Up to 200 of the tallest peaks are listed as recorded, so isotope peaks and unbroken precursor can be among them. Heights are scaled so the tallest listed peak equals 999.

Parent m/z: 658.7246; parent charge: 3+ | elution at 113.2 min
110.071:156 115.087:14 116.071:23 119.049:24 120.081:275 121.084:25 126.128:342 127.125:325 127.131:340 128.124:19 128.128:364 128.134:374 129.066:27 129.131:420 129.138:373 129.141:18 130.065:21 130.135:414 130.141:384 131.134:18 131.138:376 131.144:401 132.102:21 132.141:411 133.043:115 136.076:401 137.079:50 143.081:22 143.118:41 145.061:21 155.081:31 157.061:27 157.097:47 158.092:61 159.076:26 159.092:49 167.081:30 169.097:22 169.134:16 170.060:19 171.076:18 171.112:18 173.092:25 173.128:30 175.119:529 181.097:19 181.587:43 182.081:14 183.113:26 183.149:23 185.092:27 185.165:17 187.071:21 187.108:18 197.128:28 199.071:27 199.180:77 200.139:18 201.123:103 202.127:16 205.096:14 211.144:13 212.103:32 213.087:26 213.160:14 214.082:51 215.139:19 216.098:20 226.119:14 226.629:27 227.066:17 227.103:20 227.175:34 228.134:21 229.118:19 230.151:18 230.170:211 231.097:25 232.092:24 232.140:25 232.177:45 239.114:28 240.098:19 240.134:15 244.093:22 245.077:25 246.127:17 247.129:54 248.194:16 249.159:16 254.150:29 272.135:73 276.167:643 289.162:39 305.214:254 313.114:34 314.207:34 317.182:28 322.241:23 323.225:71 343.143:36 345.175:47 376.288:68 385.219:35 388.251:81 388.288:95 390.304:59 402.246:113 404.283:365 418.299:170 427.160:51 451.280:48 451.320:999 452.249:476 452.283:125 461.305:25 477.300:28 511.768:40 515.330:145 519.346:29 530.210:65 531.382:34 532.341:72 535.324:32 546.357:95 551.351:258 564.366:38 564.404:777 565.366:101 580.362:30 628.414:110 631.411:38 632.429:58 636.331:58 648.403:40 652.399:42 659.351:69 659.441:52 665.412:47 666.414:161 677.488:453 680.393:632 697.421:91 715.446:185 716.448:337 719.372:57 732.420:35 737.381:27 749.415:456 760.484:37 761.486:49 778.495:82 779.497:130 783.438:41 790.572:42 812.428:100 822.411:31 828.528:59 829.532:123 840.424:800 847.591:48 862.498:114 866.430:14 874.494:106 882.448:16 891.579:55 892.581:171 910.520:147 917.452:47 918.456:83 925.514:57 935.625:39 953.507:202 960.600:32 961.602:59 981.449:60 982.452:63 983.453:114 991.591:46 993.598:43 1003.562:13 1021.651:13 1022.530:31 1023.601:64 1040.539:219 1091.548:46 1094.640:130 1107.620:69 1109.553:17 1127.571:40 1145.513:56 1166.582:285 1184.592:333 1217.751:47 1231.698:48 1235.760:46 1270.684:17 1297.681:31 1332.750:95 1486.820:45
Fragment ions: y1 451.320, y2 564.404, y3 677.488, y4 790.572, y5 847.591, y7 1021.651, b1 404.283, b2 551.351, b3 680.393, b4 840.424, b5 953.507, b6 1040.539, b7 1127.571, b8 1184.592, b9 1297.681, b4-H2O 822.411, b6-H2O 1022.530, b7-H2O 1109.553, b8-H2O 1166.582, a1 376.288, a3 652.399, a4 812.428, a5 925.514, internal SSG-H2O 214.082, internal SSG 232.092, internal ISSG 345.175, Imm-F 120.081, Imm-C(cam) 133.043, intact tag 305.214, reporter ion 126.128, reporter ion 127.125, reporter ion 127.131, reporter ion 128.124, reporter ion 128.128, reporter ion 128.134, reporter ion 129.131, reporter ion 129.138, reporter ion 129.141, reporter ion 130.135, reporter ion 130.141, reporter ion 131.134, reporter ion 131.138, reporter ion 131.144, reporter ion 132.141, Imm-F 13C 121.084
Leading candidate: (tmtpro)-VFEC(cam)ISSGIILK(tmtpro) - secure
Molecular formula: C78[13C]14H154N16[15N]4O24S; Monoisotopic mass: 1973.1517 Da; Precursor mass error: +0.2 ppm; Bond coverage: 11 of 11; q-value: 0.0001; Taxon: Mus musculus

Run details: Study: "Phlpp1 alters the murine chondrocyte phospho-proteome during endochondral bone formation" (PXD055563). Sampled organism(s): Mus musculus. Peptides were produced with trypsin as the protease. The instrument in this experiment was Orbitrap Fusion Lumos.